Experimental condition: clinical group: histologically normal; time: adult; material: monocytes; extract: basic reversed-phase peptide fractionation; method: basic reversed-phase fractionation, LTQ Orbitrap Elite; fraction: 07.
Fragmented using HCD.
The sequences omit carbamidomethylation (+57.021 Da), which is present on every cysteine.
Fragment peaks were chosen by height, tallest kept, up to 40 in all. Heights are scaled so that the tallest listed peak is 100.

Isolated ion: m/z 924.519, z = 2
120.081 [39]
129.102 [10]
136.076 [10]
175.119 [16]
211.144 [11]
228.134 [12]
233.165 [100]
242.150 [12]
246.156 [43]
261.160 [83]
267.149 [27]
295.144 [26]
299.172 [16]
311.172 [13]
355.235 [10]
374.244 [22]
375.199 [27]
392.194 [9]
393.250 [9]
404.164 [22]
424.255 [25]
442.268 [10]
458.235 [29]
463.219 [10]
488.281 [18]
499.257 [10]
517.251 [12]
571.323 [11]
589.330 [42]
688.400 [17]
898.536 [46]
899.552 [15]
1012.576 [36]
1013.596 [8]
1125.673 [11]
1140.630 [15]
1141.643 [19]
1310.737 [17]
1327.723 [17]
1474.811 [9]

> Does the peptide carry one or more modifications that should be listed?
No, none to report.

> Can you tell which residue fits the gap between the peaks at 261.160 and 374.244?
A residue mass of 113.084, that of leucine or isoleucine (L/I), matches the observed gap of 113.084.

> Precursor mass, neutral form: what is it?
The expression (m/z − 1.00728) × 2 evaluates to 1847.023 Da.

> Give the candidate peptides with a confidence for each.
FILFSDLNPLVTLGGNK (95%)

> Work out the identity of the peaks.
{"375.199": "y4", "488.281": "y5", "589.330": "y6", "688.400": "y7", "898.536": "y9", "1012.576": "y10", "1125.673": "y11", "1327.723": "y13", "261.160": "b2", "374.244": "b3", "129.102": "y1-H2O", "571.323": "y6-H2O", "233.165": "a2", "211.144": "int(PL)", "228.134": "int(LN)", "424.255": "int(NPLV)", "463.219": "int(LFSD)", "120.081": "imm(F)"}